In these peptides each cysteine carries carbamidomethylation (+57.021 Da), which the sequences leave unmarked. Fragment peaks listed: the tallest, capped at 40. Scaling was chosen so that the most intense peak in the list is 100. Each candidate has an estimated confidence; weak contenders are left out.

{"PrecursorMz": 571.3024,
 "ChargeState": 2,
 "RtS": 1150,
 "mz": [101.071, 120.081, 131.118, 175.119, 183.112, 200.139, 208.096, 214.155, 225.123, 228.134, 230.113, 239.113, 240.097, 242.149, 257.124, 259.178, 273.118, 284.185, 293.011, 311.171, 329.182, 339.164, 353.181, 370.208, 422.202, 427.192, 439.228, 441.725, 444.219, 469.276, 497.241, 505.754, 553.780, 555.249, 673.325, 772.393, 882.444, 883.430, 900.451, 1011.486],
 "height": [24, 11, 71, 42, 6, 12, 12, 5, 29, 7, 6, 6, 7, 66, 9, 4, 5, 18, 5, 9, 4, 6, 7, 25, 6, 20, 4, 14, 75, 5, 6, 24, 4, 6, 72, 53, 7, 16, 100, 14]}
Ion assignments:
- y1, 175.119
- y4, 444.219
- y6, 673.325
- y7, 772.393
- y8, 900.451
- b2, 242.149
- b3, 370.208
- b4, 469.276
- y2-NH3, 273.118
- y4-NH3, 427.192
- y5-NH3, 555.249
- y8-H2O, 882.444
- y8-NH3, 883.430
- y8-H2O++, 441.725
- y9-NH3, 1011.486
- y9-H2O++, 505.754
- b2-NH3, 225.123
- b3-NH3, 353.181
- a2, 214.155
- int(QV-CO), 200.139
- int(QV), 228.134
- int(TQ), 230.113
- int(QQ), 257.124
- int(QVT-H2O), 311.171
- int(QVT), 329.182
- imm. Q, 101.071
Sequences that fit:
* LQQVTQPGDR: very high
Modified residues: none
Elemental formula: C47H80N16O17
Theoretical neutral mass: 1140.5887 Da
Precursor error: +1.3 ppm
Bond coverage: 5 of 9
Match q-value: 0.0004
Observed mass: 1140.590 Da
Order taken from the database: L1-Q2, T5-Q6, P7-D9

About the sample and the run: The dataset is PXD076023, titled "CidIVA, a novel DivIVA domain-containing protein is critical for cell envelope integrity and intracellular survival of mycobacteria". Recorded for this sample: organism: Mycobacterium smegmatis; material: cell lysate immunoprecipitate; treatment: anti-FLAG pull-down; time: 12 h growth. Digestion: trypsin. Instrument: orbitrap (fragmentation by HCD).